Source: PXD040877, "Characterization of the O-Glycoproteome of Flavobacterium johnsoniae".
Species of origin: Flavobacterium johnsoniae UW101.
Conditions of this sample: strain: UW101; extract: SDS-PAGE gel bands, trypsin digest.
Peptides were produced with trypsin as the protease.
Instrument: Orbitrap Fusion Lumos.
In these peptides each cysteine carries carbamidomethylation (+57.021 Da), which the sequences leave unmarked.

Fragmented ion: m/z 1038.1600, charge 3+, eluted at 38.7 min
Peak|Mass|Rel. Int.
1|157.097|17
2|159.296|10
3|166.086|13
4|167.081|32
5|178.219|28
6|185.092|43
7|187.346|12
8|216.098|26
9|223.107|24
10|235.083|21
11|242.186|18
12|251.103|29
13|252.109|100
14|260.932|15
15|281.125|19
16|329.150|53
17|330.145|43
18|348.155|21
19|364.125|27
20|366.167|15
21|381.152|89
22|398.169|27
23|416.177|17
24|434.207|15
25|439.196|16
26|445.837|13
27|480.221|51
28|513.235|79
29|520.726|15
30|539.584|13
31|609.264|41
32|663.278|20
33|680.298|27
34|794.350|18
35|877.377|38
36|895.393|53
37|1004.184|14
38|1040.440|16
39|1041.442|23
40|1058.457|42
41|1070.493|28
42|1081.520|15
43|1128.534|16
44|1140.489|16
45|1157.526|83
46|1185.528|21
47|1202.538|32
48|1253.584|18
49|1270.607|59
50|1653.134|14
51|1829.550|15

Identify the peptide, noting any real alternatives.
NHEVEANTYVLKPGDQFGGSQITNPSYF [confident, 99%]

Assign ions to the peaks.
157.10 int PS-CO, 166.09 y1, 167.08 int PS-H2O, 185.09 int PS, 216.10 int NT, 223.11 int SY-CO, 235.08 b2-NH3, 242.19 int LK, 251.10 int SY, 252.11 b2, 329.15 y2, 330.15 int PSY-H2O, 348.16 int PSY, 364.13 b3-NH3, 381.15 b3, 398.17 y3-H2O, 416.18 int EANT, 439.20 b8-H2O++, 480.22 b4, 513.24 y4, 520.73 b9-H2O++, 609.26 b5, 663.28 b6-NH3, 680.30 b6, 794.35 b7, 877.38 b8-H2O, 895.39 b8, 1040.44 b9-H2O, 1058.46 b9, 1140.49 b10-NH3, 1157.53 b10, 1253.58 b11-NH3, 1270.61 b11

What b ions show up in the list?
b2, b3, b4, b5, b6, b7, b8, b9, b10 and b11.

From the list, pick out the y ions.
y1, y2 and y4.

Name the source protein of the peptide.
cellulase (Fjoh_1022, A5FL64), residues 166 to 193.

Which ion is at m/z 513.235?
At m/z 513.235 the ion is y4, which denotes the last 4 residues (PSYF), charge 1+.